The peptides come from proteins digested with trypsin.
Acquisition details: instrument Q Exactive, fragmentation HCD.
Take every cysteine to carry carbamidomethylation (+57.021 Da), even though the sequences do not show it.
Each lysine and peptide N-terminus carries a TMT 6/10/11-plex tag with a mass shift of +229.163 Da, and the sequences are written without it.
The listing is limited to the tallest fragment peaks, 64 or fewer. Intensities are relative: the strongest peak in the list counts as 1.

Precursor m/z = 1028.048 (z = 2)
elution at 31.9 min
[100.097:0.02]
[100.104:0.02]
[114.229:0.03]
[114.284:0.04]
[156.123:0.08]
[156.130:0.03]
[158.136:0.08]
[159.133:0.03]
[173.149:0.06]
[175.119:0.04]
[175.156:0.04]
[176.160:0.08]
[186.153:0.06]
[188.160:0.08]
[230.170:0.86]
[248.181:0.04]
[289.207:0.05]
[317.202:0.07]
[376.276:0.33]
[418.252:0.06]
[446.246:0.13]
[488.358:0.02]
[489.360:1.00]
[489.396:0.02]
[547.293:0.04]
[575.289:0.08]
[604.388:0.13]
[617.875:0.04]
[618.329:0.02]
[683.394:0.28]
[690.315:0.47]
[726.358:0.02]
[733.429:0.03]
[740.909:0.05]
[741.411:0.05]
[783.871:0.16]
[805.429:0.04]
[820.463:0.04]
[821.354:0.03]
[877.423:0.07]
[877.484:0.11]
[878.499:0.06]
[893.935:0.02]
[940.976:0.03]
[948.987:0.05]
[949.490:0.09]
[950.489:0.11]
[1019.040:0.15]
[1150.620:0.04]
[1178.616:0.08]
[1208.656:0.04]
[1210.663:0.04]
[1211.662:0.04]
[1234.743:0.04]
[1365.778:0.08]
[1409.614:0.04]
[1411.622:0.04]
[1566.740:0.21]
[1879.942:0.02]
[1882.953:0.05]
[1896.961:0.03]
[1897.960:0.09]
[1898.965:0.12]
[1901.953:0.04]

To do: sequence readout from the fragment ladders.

From precursor m/z 1028.048 and charge 2+, the neutral mass comes to 2054.081 Da.

In the y series, reading runs from the C-terminus and begins at water plus a proton (19.018):
y1 376.276: +357.258 = K(+229.16)
y2 489.360: +113.084 = L/I
y3 604.388: +115.028 = D
y4 733.429: +129.041 = E
y5 820.463: +87.034 = S
y6 877.484: +57.021 = G
y7 1234.743: +357.259 = K(+229.16)
y8 1365.778: +131.035 = M
Interval from the last y ion to the full peptide (MH+): 689.31 = an unresolved gap

b ladder as read from the N-terminus, with a proton (1.007) as the base:
b1 317.202: +316.195 = S with the terminal +229.16
b2 446.246: +129.044 = E
b3 575.289: +129.043 = E
b4 690.315: +115.026 = D
b5 821.354: +131.039 = M
b6 1178.616: +357.262 = K(+229.16)
b? 1566.740: +388.124 = an unresolved gap
Gap from the last b ion to MH+ - H2O: 470.34 = a gap that could be K(+229.16) + L/I

Peptide: SEEDMKGSEDLK | calculated mass: 2054.081 Da. These steps cannot tell L from I.

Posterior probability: 99%
What each peak is:
230.170	whole tag
289.207	a1
317.202	b1
376.276	y1
418.252	a2
446.246	b2
489.360	y2
547.293	a3
575.289	b3
604.388	y3
617.875	y7²⁺
683.394	y8²⁺
690.315	b4
726.358	b9²⁺
733.429	y4
740.909	y9²⁺
741.411	y9²⁺ iso1
783.871	b10²⁺
805.429	y10²⁺
820.463	y5
821.354	b5
877.484	y6
1019.040	precursor-H2O²⁺
1150.620	a6
1178.616	b6
1234.743	y7
1365.778	y8
1566.740	b10